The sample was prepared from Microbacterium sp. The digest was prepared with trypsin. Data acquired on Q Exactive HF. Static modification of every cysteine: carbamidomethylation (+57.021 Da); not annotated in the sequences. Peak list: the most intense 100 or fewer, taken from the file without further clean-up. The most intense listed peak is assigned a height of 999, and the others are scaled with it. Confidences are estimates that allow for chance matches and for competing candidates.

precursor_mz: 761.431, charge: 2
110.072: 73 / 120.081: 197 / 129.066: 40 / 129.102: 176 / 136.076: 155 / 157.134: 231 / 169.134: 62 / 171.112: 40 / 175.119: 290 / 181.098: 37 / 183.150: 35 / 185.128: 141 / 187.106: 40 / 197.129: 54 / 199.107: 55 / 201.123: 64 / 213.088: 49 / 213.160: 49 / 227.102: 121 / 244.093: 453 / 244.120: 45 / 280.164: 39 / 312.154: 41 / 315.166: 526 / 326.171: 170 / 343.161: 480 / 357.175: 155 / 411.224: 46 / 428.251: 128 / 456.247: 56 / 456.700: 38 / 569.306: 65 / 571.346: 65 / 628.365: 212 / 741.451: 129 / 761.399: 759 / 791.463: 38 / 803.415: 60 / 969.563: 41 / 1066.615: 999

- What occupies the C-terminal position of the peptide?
  Residue: lysine (K).

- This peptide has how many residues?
  Residues: 15.

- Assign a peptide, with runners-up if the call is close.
  AGDVIPEVLGPVVEK
Estimated confidence: secure

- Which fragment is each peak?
  129.066 b2; 129.102 y1-H2O; 169.134 int PV-CO; 171.112 int LG; 197.129 int PV; 199.107 int PE-CO; 213.160 int VI; 227.102 int PE; 244.093 b3; 315.166 a4; 326.171 int PEV; 343.161 b4; 428.251 a5; 456.247 b5; 571.346 y5; 628.365 y6; 741.451 y7; 969.563 y9; 1066.615 y10

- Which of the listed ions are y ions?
  y5, y6, y7, y9 and y10.

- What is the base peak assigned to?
  That's y10 at m/z 1066.615, in other words the last 10 residues (PEVLGPVVEK), charge 1+.

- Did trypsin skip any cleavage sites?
  No missed cleavages.